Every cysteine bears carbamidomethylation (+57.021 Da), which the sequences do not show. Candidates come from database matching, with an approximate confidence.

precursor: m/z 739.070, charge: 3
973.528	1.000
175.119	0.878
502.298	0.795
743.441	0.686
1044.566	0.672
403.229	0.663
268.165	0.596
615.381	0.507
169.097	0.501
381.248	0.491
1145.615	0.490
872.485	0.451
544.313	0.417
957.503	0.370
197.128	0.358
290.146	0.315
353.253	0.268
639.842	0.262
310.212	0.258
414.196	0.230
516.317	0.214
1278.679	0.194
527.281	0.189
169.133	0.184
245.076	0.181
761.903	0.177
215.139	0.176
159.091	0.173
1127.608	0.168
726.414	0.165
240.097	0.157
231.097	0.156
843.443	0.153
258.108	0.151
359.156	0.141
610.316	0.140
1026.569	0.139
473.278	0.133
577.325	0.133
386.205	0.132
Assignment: APVIYPTTNLTATEQLVLDR
ID confidence: high
Mods: none; Elemental formula: C99H163N25O32; Intensity explained: 88%; Bond coverage: 15 of 19; Source protein: Aminotransferase, class III family (SPO1166, Q5LU89); Location: 2-21
Peak annotations:
  169.097 b2
  169.133 internal PV-CO
  175.119 y1
  197.128 internal PV
  215.139 internal LT
  231.097 internal TE
  240.097 internal EQ-H2O
  258.108 internal EQ
  268.165 b3
  290.146 y2
  310.212 internal PVI
  353.253 a4
  359.156 internal TEQ
  381.248 b4
  386.205 y3-NH3
  403.229 y3
  414.196 internal PTTN
  473.278 internal PVIY
  502.298 y4
  516.317 a5
  527.281 internal PTTNL
  544.313 b5
  615.381 y5
  726.414 y6-NH3
  743.441 y6
  872.485 y7
  957.503 b9
  973.528 y8
  1044.566 y9
  1127.608 y10-H2O
  1145.615 y10

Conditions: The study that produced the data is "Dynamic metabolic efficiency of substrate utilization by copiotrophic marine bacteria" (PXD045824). Organisms in this study: Alteromonas macleodii and Ruegeria pomeroyi DSS-3. The sample: strain: DSS-3; material: cells; medium: acetate. Protease used: trypsin. Source instrument: Orbitrap Fusion.